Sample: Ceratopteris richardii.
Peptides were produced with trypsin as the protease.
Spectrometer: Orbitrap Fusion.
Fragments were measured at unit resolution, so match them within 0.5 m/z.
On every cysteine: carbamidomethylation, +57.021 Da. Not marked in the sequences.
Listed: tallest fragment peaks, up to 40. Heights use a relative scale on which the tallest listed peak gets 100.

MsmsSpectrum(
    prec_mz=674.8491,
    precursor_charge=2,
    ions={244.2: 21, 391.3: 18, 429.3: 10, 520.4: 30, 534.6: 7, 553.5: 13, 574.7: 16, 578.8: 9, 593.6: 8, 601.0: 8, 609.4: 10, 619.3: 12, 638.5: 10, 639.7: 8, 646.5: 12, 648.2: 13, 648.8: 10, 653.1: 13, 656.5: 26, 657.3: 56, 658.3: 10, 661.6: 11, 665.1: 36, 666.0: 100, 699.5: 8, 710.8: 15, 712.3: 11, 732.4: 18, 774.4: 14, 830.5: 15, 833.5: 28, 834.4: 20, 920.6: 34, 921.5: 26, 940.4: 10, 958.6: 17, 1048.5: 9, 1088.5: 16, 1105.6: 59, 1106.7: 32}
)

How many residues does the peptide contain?
Length: 12 residues.

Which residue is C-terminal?
Residue: lysine (K).

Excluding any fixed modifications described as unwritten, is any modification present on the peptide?
No, there is none to report.

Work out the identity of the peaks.
391.3 = y3+ +FPK | 520.4 = y4+ +E | 619.3 = y5+ +V | 732.4 = y6+ +L | 833.5 = y7+ +T | 920.6 = y8+ +S | 1048.5 = y9+ +Q | 553.5 = y10++ +G | 646.5 = y11++ +W | 429.3 = b4+ | 244.2 = b2+ or y2+ | 1105.6 = y10+ or b10+ | 666.0 = prec-H2O++

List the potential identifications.
GWGQSTLVEFPK
Estimated confidence: very strong

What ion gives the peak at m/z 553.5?
The identity of the m/z 553.5 peak is y10++: the last 10 residues (GQSTLVEFPK), charge 2+.

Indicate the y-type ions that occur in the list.
y3, y4, y5, y6, y7, y8, y9, y10 and y11.

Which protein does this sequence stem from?
Cyanovirin-N domain-containing protein (KP509_04G063500, A0A8T2UZV0), residues 295 to 306; it is shared, with other genes numbering 2.